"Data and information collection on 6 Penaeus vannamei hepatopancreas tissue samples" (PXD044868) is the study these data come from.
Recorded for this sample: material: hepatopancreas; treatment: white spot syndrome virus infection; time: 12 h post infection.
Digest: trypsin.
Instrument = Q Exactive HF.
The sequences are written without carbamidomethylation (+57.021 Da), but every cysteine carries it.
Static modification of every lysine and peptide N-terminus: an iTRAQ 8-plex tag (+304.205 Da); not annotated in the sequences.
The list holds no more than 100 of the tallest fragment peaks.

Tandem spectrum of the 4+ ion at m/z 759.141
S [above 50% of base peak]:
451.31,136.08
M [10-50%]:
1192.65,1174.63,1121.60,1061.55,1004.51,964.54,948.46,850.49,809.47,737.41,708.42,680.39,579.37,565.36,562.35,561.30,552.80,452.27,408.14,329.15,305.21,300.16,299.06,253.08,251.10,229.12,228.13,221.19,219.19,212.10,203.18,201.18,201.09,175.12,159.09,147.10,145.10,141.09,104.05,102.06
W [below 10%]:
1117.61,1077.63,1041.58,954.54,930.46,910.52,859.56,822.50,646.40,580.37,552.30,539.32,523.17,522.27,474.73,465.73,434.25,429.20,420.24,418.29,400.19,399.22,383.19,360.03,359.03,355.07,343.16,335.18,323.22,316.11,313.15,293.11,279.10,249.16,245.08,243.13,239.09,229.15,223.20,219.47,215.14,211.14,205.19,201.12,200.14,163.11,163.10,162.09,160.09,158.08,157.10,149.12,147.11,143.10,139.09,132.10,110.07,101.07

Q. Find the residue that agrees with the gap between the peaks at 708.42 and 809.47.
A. The spacing of 101.05 matches threonine (T), whose residue mass is 101.05.

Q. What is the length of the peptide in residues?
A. 21 amino acid residues.

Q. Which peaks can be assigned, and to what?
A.
ion	m/z
y1	451.31
y2	579.37
y3	708.42
y4	809.47
y5	910.52
y7	1121.60
y7(2+)	561.30
b2	565.36
b3	680.39
b4	737.41
b5	850.49
b6	964.54
b7	1077.63
b8	1192.65
y2-17	562.35
y7-18(2+)	552.30
y7-17(2+)	552.80
b8-18	1174.63
a5	822.50
int(DAI)	300.16
int(PNT)	313.15
int(EDA)	316.11
int(NID)	343.16
int(LDGI)	399.22
int(DYE)	408.14
int(EDAI)	429.20
imm Q	101.07
imm E	102.06
imm Y	136.08

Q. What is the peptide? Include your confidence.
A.
1) FLDGINIDYEDAIEPNTTEQK (99%)

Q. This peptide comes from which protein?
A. Putative di-N-acetylchitobiase-like isoform X1 (C7M84_022417, A0A423U6L8), residues 10 to 30.

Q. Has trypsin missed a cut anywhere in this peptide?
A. There are none.

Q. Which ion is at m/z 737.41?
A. The ion at m/z 737.41 is b4, corresponding to the first 4 residues (FLDG), charge 1+.